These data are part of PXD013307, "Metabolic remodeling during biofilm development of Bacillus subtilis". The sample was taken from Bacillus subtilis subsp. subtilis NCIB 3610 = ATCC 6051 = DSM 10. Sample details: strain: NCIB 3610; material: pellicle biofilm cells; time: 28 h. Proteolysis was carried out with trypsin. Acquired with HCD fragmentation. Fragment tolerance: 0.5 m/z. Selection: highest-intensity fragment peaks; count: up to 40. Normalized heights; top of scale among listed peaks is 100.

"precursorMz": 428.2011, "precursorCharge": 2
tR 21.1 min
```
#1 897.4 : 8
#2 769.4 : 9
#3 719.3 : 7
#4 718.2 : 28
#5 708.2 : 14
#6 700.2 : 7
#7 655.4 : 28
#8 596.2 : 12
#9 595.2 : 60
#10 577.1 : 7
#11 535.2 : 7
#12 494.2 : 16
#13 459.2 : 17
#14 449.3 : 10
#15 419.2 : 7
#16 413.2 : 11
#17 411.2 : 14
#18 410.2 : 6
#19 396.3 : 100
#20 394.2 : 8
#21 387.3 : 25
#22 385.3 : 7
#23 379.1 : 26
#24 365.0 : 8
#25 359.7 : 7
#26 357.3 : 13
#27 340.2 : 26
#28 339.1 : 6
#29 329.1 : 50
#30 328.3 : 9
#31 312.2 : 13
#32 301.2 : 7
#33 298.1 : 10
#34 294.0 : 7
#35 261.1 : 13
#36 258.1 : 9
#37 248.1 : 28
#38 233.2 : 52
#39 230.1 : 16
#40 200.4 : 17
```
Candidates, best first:
  M[Oxidation]LTDMTK [0.99]
Molecular formula: C34H62N8O13S2
Calculated monoisotopic mass: 854.3878 Da
Source protein: Aerobic glycerol-3-phosphate dehydrogenase (glpD, P18158)
Residues: 14-20
Protein's organism: Bacillus subtilis
Precursor neutral mass: 854.388 Da
Residues whose order the peaks leave open: T6-K7
What each peak is: [(230.1, "y(2)-H2O"), (233.2, "a(2)"), (248.1, "y(2)"), (261.1, "b(2)"), (298.1, "y(5)²⁺"), (379.1, "y(3)"), (419.2, "prec-H2O²⁺"), (459.2, "b(4)-H2O"), (494.2, "y(4)"), (577.1, "y(5)-H2O"), (595.2, "y(5)"), (596.2, "y(5) iso1"), (708.2, "y(6)")]